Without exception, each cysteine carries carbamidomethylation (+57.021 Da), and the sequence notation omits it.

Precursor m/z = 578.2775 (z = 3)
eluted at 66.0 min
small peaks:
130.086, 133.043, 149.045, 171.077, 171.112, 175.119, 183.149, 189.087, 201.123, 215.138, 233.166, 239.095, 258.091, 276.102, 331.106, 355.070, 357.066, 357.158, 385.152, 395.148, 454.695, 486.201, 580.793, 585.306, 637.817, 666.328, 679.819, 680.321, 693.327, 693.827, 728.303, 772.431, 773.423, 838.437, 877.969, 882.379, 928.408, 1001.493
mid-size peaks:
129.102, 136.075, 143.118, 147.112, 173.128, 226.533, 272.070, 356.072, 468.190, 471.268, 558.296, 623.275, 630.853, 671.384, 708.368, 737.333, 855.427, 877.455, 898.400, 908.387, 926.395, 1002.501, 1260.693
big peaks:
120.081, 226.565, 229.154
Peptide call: ESIENGTFFEFREK (90%)
Calculated monoisotopic mass: 1731.8104 Da
Error: +0.1 ppm
Backbone bonds with an ion: 6 of 13
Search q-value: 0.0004
Protein: Queuine tRNA-ribosyltransferase (tgt, A0ABX5QSM2)
Residues: 349-362
Organism: Fervidobacterium changbaicum
Order taken from the database: E1-E4, G6-T7, E10-E13
Ion assignments: 120.081 immonium F | 129.102 y(1)-H2O | 130.086 y(1)-NH3 | 147.112 y(1) | 189.087 a(2) | 580.793 y(9)^2 | 637.817 y(10)^2 | 693.327 y(11)-H2O^2 | 693.827 y(11)-NH3^2 | 708.368 y(5) | 855.427 y(6) | 1002.501 y(7)

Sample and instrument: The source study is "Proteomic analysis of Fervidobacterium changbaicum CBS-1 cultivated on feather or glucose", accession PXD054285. Sample species: Fervidobacterium changbaicum. Sample details: strain: CBS-1; genome: CP026721. Protein cleavage by trypsin. These spectra were measured on Orbitrap Exploris 480.